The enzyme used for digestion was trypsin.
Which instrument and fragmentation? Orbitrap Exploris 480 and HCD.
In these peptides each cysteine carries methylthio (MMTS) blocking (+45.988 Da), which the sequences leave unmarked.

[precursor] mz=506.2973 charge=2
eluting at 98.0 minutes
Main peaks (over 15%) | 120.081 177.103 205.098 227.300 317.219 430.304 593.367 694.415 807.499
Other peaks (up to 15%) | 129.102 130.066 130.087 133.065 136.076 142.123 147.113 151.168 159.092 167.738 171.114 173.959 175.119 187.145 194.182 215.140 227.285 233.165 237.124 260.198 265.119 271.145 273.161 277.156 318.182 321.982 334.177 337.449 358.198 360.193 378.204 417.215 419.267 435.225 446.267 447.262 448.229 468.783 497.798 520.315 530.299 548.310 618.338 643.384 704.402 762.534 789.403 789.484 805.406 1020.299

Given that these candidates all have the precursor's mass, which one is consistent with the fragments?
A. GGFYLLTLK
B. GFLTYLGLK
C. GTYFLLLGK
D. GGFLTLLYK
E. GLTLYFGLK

Result: B, GFLTYLGLK.

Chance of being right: 99%
Peaks accounted for: immonium F 120.081 | y1-H2O 129.102 | y1-NH3 130.087 | immonium Y 136.076 | y1 147.113 | int(LG) 171.114 | a2 177.103 | int(LT-CO) 187.145 | b2 205.098 | int(LT) 215.140 | int(TY-CO) 237.124 | y2 260.198 | int(TY) 265.119 | int(YL) 277.156 | y3 317.219 | b3 318.182 | int(YLG) 334.177 | int(LTY-H2O) 360.193 | int(LTY) 378.204 | y4 430.304 | int(TYLG) 435.225 | int(YLGL) 447.262 | y8-H2O^2+ 468.783 | y5 593.367 | y6 694.415 | y7-H2O 789.484 | y7 807.499